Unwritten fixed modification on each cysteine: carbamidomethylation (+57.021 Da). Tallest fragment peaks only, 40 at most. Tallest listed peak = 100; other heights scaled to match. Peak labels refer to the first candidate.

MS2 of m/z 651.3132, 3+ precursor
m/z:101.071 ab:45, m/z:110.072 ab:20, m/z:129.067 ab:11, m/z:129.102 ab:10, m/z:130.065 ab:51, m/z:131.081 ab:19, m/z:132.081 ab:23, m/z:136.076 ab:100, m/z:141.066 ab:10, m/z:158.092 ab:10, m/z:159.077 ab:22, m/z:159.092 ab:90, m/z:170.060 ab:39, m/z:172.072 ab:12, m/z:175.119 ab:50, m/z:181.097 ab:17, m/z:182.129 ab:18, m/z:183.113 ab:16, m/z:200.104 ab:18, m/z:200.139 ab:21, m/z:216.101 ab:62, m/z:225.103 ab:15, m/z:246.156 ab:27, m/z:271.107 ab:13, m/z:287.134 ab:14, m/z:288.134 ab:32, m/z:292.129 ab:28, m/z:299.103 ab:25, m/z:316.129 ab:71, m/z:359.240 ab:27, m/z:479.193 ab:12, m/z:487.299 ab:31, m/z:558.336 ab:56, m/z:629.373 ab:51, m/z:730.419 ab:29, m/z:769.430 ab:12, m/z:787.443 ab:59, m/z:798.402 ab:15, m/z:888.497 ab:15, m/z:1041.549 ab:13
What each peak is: 175.119 is y1 +R, 246.156 is y2 +A, 359.240 is y3 +I, 487.299 is y4 +Q, 558.336 is y5 +A, 629.373 is y6 +A, 730.419 is y7 +T, 787.443 is y8 +G, 888.497 is y9 +T, 316.129 is b2 +WE, 479.193 is b3 +Y, 158.092 is y1-NH3, 769.430 is y8-H2O, 1041.549 is y11-H2O, 288.134 is a2, 131.081 is SA-CO internal, 141.066 is SA-H2O internal, 159.077 is SA internal, 172.072 is GN internal, 200.104 is AQ internal, 287.134 is QSA internal, 292.129 is YQ internal, 101.071 is imm Q, 136.076 is imm Y, 159.092 is imm W
Proposed peptide: WEYQSAQGNTGTAAQIAR (prob. 0.99)
Modified residues: none
Molecular formula: C83H126N26O29
Mass error: -0.3 ppm
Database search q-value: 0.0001
Protein match: ABC transporter substrate-binding protein (H16_A1399, Q0KBT6)
Observed mass: 1950.918 Da

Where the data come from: Species sampled: Cupriavidus necator H16. Recorded for this sample: strain: Re2058/pCB113 (derived from H16); material: promoter pull-down eluate from crude protein extract; medium: mineral salts medium with canola oil and urea; treatment: promoter DNA pull-down. Enzymatic digestion was performed using trypsin. Analysis was carried out on Q Exactive HF. The software merged each recognised isotope cluster into one peak at charge 1.